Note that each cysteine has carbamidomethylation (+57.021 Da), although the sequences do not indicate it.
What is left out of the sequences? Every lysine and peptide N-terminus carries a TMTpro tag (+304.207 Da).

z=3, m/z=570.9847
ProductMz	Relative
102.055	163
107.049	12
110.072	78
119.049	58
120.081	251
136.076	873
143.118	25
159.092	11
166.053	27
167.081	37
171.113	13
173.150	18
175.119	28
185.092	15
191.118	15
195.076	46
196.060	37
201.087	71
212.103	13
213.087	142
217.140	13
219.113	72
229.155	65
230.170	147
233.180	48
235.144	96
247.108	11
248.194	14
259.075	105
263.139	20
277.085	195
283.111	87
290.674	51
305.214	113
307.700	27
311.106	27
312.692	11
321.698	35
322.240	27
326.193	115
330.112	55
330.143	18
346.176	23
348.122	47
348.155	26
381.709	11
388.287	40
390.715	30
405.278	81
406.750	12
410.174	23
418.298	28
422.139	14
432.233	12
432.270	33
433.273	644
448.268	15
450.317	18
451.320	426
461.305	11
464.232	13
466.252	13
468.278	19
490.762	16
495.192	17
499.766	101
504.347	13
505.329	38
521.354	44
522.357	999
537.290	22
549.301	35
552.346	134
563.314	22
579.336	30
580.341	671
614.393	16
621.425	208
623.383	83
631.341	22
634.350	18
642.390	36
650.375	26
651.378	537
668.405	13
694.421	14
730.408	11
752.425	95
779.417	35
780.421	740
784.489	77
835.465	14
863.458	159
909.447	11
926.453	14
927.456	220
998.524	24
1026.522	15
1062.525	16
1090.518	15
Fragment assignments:
immonium E	102.06
immonium F	120.08
immonium Y	136.08
VA-CO internal	143.12
VA internal	171.11
FA-CO internal	191.12
AE internal	201.09
FA internal	219.11
YV-CO internal	235.14
EM[Oxidation]-H2O internal	259.08
YV internal	263.14
EM[Oxidation] internal	277.09
M[Oxidation]Y-CO internal	283.11
whole tag	305.21
M[Oxidation]Y internal	311.11
AEM[Oxidation]-H2O internal	330.11
FAE-H2O internal	330.14
AEM[Oxidation] internal	348.12
FAE internal	348.16
a(1)+	405.28
M[Oxidation]YV internal	410.17
b(1)+	433.27
y(1)+	451.32
FAEM[Oxidation] internal	495.19
y(2)-H2O+	504.35
y(2)-NH3+	505.33
y(2)+	522.36
a(2)+	552.35
b(2)-NH3+	563.31
b(2)+	580.34
y(3)+	621.43
a(3)+	623.38
b(3)-NH3+	634.35
b(3)+	651.38
a(4)+	752.43
b(4)+	780.42
y(4)+	784.49
b(5)-CH4SO+	863.46
b(5)-H2O+	909.45
b(5)+	927.46
b(6)-CH4SO+	1026.52
a(6)+	1062.53
b(6)+	1090.52
Rank 1: QFAEM[Oxidation]YVAK
Estimated confidence: 0.99
PTMs: oxidation on M5
Molecular formula: C66[13C]14H125N13[15N]4O21S
Theoretical neutral mass: 1709.9308 Da
Share of listed intensity explained: 80%
Cleavages seen: 8 of 8
Source protein: Elongation factor 2 (EEF2, P13639)
Neutral mass: 1709.932 Da
Order taken from the database: none

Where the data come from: Sample organism: Homo sapiens. Conditions of this sample: strain: PC3; fraction: 12. Peptides were produced with trypsin as the protease. MS/MS on Q Exactive, fragmentation by HCD.